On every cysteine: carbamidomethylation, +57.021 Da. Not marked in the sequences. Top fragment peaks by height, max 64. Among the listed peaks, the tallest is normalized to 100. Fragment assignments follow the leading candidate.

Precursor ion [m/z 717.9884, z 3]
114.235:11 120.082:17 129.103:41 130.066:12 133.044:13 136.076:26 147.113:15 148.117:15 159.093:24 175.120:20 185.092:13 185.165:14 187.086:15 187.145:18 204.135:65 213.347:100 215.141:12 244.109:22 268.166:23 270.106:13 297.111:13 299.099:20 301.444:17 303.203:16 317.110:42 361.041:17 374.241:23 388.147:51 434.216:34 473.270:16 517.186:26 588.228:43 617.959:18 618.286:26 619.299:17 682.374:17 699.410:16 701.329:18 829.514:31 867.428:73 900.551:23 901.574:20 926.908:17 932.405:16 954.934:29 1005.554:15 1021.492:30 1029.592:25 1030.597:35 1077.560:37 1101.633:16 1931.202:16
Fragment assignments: y1 at 175.120, y7 at 867.428, y7 2+ at 434.216, y9 at 1077.560, y10 2+ at 619.299, y16 2+ at 954.934, b2 at 244.109, int. LPG at 268.166, immonium C(cam) at 133.044, immonium Y at 136.076, immonium W at 159.093
Rank 1: GWGPDCELCPLPGHTHYR [good, 90%]
Molecular formula: C94H134N28O27S2
Calculated monoisotopic mass: 2150.9415 Da
Mass error: +0.9 ppm
Intensity explained: 25%
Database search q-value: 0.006
Protein match: Fibrillin-1 (fbn1, A0AC58HW06)
Taxon: Danio rerio
Precursor neutral mass: 2150.943 Da
Residues whose order the peaks leave open: G1-W2, G3-L8, P10-L11, P12-Y17

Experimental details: The biological material was derived from Danio rerio. Sample conditions: material: gastrointestinal tract. Digestion was done with trypsin. Fragmentation by HCD; spectra measured on Q Exactive HF.